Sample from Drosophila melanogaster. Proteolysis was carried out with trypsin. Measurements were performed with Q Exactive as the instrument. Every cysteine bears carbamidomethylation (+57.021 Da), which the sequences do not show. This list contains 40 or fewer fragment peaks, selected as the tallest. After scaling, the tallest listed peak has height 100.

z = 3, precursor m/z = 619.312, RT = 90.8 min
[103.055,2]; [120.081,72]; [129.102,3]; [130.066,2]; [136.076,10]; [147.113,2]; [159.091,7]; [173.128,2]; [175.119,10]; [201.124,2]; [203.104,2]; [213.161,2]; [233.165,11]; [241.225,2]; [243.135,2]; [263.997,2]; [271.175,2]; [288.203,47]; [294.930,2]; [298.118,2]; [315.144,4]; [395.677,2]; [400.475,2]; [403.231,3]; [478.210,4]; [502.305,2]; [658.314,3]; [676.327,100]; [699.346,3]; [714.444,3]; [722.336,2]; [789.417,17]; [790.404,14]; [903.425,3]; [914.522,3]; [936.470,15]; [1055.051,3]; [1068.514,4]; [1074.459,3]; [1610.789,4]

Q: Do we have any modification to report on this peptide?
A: No modifications to list.

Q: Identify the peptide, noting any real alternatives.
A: WQYLESIFIGSEDIR
Conf.: confident, 99%
Other candidates: n/a

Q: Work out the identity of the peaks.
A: 175.12: y1 | 288.20: y2 | 403.23: y3 | 676.33: y6 | 789.42: y7 | 936.47: y8 | 315.14: b2 | 478.21: b3 | 271.18: y2-NH3 | 658.31: y6-H2O | 298.12: b2-NH3 | 903.43: b7-NH3 | 173.13: internal SI-CO | 201.12: internal SI | 243.14: internal LE | 120.08: imm. F | 136.08: imm. Y | 159.09: imm. W

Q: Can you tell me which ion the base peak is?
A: m/z 676.327 = y6; the last 6 residues (GSEDIR), charge 1+.

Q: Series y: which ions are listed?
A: y1, y2, y3, y6, y7 and y8.